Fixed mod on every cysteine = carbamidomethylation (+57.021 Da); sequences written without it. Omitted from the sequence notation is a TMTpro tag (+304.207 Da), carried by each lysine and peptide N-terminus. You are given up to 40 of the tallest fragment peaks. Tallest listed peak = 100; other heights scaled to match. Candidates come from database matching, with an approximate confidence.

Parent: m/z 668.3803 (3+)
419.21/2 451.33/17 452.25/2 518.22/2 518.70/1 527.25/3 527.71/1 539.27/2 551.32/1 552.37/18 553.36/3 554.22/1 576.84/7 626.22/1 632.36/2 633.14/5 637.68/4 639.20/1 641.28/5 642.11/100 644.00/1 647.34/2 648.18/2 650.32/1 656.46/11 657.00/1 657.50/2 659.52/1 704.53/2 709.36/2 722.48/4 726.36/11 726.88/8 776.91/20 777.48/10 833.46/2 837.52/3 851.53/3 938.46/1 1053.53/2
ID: AYGLGATDVEGLTK [0.99]
Modifications: only the fixed ones
Formula: C77[13C]14H149N17[15N]4O28
Monoisotopic mass: 2002.1232 Da
Intensity explained: 38%
Cleavages seen: 7 of 13
Protein match: Ferric hydroxamate ABC transporter, periplasmic substrate binding protein FhuD (KY5_0692c, A0A291Q1U5)
Taxon: Streptomyces formicae
Residues whose order the peaks leave open: A1-L4, G5-A6, T7-D8, G11-L12
Ion assignments:
- b_13++, 776.91
- y_2, 552.37
- y_1, 451.33
- b_12++, 726.36
- b_9++, 576.84
- b_10++, 641.28
- y_4, 722.48
- y_2 13C, 553.36
- b_6, 837.52
- b_8++, 527.25
- y_5, 851.53
- b_6++, 419.21
- b_10-H2O++, 632.36
- b_4, 709.36
- b_8, 1053.53
- y_1 13C, 452.25

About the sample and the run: The material is from Streptomyces formicae. Sample details: material: whole-cell biomass; medium: SFM agar; time: 5 days growth. The enzyme used for digestion was trypsin. Which instrument and fragmentation? Orbitrap Eclipse and CID. Fragment m/z values are accurate only to about 0.5.